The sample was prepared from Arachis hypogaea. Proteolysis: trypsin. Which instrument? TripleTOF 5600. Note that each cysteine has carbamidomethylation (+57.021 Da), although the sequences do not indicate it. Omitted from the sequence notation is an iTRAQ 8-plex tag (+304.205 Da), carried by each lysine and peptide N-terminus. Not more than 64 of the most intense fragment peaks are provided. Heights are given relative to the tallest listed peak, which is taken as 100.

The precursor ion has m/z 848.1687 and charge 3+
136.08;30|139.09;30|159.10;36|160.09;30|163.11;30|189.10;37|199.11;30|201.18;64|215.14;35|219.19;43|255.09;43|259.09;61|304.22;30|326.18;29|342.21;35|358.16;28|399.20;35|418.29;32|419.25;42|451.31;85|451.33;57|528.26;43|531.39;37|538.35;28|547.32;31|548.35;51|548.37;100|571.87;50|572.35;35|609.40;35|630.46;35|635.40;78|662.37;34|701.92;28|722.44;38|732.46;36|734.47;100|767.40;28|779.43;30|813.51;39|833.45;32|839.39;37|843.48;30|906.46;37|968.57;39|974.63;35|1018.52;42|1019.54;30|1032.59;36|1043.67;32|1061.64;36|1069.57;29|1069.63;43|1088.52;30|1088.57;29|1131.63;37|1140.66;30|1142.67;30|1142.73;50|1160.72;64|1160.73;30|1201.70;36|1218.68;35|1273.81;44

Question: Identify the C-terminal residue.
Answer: Lysine, symbol K.

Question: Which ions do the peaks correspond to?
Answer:
mz,ion
451.33,y1 +K
548.37,y2 +P
635.40,y3 +S
734.47,y4 +V
968.57,y6 +SF
1069.63,y7 +T
1140.66,y8 +A
531.39,b2 +LL
630.46,b3 +V
974.63,b7
1061.64,b8 +S
1160.72,b9 +V
1273.81,b10 +I

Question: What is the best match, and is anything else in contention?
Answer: LLVSSGLSVIEATSFVSPK
Match confidence: secure

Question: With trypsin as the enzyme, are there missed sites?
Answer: No site was missed.

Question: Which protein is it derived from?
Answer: hydroxymethylglutaryl-CoA lyase (Ahy_A04g017695, A0A445DBS4), residues 201 to 219; it is shared, with other genes numbering 1.

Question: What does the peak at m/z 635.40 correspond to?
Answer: m/z 635.40 is identified as y3, representing the last 3 residues (SPK), charge 1+.